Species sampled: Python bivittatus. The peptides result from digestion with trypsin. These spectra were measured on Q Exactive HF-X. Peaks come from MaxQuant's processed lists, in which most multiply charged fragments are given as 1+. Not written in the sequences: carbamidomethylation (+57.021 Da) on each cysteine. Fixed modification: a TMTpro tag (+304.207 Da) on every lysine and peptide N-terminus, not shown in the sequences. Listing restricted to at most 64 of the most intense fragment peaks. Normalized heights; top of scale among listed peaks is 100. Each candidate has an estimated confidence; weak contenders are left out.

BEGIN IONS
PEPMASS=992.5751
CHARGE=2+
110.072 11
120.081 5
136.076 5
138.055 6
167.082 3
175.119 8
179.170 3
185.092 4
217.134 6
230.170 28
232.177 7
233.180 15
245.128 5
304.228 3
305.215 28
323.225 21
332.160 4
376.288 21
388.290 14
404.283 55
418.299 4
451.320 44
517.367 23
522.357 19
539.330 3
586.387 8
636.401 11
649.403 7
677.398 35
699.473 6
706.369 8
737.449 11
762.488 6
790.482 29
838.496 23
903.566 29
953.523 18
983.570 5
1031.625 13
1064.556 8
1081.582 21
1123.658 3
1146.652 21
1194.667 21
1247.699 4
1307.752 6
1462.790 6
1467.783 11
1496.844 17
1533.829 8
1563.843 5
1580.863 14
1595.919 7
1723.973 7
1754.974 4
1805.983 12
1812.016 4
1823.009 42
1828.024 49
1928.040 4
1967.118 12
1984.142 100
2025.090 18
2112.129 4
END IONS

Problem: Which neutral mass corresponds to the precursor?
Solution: From (m/z − 1.00728) × 2 we get 1983.136 Da.

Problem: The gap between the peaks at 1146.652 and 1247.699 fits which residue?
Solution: Here the gap is 101.047, a match for threonine (T) with its residue mass of 101.048.

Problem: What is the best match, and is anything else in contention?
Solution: VLCIIQDTTNAK - very high, 99%

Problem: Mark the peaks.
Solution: 305.215 (tag ion); 376.288 (a1); 404.283 (b1); 451.320 (y1); 517.367 (b2); 522.357 (y2); 636.401 (y3); 649.403 (a3); 677.398 (b3); 737.449 (y4); 762.488 (a4); 790.482 (b4); 838.496 (y5); 903.566 (b5); 953.523 (y6); 983.570 (parent-H2O++); 1031.625 (b6); 1064.556 (y7-NH3); 1081.582 (y7); 1146.652 (b7); 1194.667 (y8); 1247.699 (b8); 1307.752 (y9); 1462.790 (b10); 1467.783 (y10); 1533.829 (b11); 1563.843 (y11-NH3); 1580.863 (y11); 1984.142 (parent)

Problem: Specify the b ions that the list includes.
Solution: b1, b2, b3, b4, b5, b6, b7, b8, b10 and b11.

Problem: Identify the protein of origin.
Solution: Ubiquitin carboxyl-terminal hydrolase 47 (USP47, A0A9F2WHV4), residues 43 to 54.

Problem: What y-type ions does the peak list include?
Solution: y1, y2, y3, y4, y5, y6, y7, y8, y9, y10 and y11.